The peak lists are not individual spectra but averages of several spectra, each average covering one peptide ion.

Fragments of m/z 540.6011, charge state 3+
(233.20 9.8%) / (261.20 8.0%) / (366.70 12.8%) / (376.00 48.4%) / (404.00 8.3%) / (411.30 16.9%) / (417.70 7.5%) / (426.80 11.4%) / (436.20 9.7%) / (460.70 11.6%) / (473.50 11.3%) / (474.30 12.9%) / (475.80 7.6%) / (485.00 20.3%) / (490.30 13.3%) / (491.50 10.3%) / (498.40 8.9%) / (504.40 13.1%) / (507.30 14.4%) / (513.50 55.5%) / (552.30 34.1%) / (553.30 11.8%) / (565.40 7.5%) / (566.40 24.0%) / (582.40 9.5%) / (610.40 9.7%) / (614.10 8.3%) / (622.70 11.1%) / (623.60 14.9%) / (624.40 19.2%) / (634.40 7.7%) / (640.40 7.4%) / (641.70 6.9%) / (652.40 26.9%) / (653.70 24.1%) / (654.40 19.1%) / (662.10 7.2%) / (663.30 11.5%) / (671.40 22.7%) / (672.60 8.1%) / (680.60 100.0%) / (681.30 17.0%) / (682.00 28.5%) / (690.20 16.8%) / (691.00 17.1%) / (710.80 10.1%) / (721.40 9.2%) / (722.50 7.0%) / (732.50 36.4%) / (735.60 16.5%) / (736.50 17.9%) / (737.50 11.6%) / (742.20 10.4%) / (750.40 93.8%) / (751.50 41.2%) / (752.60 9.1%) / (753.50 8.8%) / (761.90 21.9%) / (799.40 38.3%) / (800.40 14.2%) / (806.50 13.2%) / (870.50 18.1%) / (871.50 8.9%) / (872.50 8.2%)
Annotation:
y5+: 552.30
y7+: 750.40
y8++: 411.30
y9++: 485.00
y10++: 566.40
y12++: 680.60
b2+: 261.20
b5+: 652.40
b6+: 799.40
b7+: 870.50
b11++: 640.40
b5-H2O+: 634.40
a2+: 233.20
y7++ or b3+: 376.00
y5+ isotope: 553.30
y7+ isotope: 751.50
b6+ isotope: 800.40
b7+ isotope: 871.50
Sequence: M(ox)IDLYFAPTPNGHK
Assignment confidence: almost certain, 99%
Modified residues: oxidation on M1
Calculated monoisotopic mass: 1618.7814 Da
Backbone bonds with an ion: 7 of 13
Protein's organism: Escherichia coli

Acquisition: organism=Escherichia coli. Fragmentation was done with CID. Low-resolution MS/MS; allow 0.5 m/z on fragment masses.